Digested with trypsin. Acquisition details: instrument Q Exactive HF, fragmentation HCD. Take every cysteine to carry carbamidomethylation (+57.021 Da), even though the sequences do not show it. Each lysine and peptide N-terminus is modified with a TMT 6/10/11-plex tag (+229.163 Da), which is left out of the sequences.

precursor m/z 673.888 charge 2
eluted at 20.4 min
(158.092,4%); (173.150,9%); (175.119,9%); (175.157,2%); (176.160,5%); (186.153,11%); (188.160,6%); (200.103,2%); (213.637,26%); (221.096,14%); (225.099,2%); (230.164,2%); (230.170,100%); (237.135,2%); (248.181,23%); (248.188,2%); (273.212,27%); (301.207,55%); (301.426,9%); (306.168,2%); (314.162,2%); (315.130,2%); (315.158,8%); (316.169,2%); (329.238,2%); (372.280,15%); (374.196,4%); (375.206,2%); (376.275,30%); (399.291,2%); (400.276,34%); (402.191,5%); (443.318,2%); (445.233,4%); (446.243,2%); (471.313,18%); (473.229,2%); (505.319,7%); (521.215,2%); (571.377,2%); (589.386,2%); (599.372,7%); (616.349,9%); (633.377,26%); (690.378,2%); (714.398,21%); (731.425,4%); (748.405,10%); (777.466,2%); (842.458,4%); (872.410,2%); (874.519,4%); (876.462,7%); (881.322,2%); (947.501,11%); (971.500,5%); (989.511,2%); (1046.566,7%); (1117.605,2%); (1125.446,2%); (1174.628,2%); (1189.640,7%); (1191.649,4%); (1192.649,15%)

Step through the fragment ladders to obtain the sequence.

Precursor record: m/z 673.888 | charge 2+ | neutral mass 1345.761 Da.

y series, read from the C-terminus, starting from water plus a proton (19.018):
y1 376.275: +357.257 = K(+229.16)
y2 505.319: +129.044 = E
y3 633.377: +128.058 = Q
y4 748.405: +115.028 = D
y5 876.462: +128.057 = Q
y6 947.501: +71.039 = A
y7 1046.566: +99.065 = V
End of the y ladder to MH+: 300.20 = A with the terminal +229.16

b ladder (N-terminus first), start = proton (1.007):
b1 301.207: +300.200 = A with the terminal +229.16
b2 400.276: +99.069 = V
b3 471.313: +71.037 = A
b4 599.372: +128.059 = Q
b5 714.398: +115.026 = D
b6 842.458: +128.060 = Q
b7 971.500: +129.042 = E
(MH+ - H2O) less the final b ion: 357.26 = K(+229.16)

Calculated mass 1345.761 Da; matched peptide AVAQDQEK.

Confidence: very high, 99%
Explained peaks: internal AQ at 200.103, whole tag at 230.170, a(1) at 273.212, b(1) at 301.207, internal AQD at 315.130, a(2) at 372.280, y(1) at 376.275, b(2) at 400.276, a(3) at 443.318, b(3) at 471.313, y(2) at 505.319, a(4) at 571.377, b(4) at 599.372, y(3)-NH3 at 616.349, y(3) at 633.377, b(5) at 714.398, y(4) at 748.405, b(6) at 842.458, y(5) at 876.462, y(6) at 947.501, b(7) at 971.500, y(7) at 1046.566